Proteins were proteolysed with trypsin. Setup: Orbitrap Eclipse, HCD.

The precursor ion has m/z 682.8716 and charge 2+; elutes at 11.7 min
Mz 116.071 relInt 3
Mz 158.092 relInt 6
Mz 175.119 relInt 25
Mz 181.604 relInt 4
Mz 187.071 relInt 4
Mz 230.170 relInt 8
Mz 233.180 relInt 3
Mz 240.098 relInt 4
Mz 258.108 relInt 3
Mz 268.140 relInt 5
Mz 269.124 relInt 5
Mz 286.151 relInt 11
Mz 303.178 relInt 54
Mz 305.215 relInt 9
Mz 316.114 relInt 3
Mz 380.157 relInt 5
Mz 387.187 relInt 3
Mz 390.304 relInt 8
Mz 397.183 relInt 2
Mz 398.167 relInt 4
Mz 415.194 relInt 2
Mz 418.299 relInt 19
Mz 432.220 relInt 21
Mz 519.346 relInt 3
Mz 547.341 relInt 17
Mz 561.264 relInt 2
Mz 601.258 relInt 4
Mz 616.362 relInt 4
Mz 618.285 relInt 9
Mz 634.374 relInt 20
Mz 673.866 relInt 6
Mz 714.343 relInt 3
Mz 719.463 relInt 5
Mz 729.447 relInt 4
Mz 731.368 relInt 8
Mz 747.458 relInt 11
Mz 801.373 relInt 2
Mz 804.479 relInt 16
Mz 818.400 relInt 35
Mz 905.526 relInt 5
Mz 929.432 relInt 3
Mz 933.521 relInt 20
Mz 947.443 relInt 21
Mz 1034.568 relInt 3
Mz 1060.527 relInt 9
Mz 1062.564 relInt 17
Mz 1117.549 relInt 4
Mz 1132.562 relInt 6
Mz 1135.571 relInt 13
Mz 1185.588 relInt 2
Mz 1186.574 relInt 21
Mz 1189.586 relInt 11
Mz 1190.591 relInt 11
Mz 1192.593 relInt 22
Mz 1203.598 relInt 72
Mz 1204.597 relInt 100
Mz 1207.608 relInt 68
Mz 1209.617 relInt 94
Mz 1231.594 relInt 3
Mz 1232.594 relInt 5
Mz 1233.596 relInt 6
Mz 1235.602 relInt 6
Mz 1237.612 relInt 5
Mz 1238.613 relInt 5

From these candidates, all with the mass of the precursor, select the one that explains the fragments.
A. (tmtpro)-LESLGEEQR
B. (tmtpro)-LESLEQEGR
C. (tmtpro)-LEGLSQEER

The answer is (tmtpro)-LESLGEEQR, option A. Matches among the b and y ions: 15 for A, 9 for B and 7 for C.

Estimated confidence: 99%
Marked peaks: y1-17 = 158.092, y1 = 175.119, y2-17 = 286.151, y2 = 303.178, tag ion = 305.215, internal-GEE = 316.114, internal-ESLG = 387.187, a1 = 390.304, y3-17 = 415.194, b1 = 418.299, y3 = 432.220, a2 = 519.346, b2 = 547.341, y4 = 561.264, y5-17 = 601.258, b3-18 = 616.362, y5 = 618.285, b3 = 634.374, precursor-18^2 = 673.866, y6-17 = 714.343, a4 = 719.463, b4-18 = 729.447, y6 = 731.368, b4 = 747.458, y7-17 = 801.373, b5 = 804.479, y7 = 818.400, a6 = 905.526, y8-18 = 929.432, b6 = 933.521, y8 = 947.443, a7 = 1034.568, b7 = 1062.564